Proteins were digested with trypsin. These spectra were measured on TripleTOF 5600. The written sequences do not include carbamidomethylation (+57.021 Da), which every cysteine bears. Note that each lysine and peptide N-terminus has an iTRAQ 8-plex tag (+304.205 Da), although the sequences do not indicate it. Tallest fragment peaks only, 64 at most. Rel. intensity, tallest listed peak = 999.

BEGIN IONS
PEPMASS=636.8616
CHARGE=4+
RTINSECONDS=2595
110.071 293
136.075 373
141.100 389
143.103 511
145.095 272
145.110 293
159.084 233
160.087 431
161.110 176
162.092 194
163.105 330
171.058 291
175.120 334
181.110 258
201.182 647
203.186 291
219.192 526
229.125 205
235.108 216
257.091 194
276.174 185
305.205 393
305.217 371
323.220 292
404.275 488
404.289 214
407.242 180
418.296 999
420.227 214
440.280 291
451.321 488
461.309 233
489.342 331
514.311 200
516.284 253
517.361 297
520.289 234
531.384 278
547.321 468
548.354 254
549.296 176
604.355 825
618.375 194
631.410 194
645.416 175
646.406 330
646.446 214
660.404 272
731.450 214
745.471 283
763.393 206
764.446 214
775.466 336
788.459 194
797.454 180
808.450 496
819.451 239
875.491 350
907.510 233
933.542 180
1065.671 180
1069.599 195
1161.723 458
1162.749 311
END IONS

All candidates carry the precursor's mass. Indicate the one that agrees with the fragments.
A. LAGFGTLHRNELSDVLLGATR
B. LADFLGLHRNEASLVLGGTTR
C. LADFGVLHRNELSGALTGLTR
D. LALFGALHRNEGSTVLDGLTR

Choose C, LADFGVLHRNELSGALTGLTR. Looking at matched b and y ions, we get 3 for A, 4 for B, 12 for C and 3 for D.

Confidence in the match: confident, 99%
Labelled peaks:
  175.120 y1
  547.321 y5
  660.404 y6
  731.450 y7
  788.459 y8
  875.491 y9
  819.451 y15++
  418.296 b1
  489.342 b2
  604.355 b3
  808.450 b5
  907.510 b6
  1069.599 b18-H2O++
  407.242 internal-GVLH
  110.071 immonium H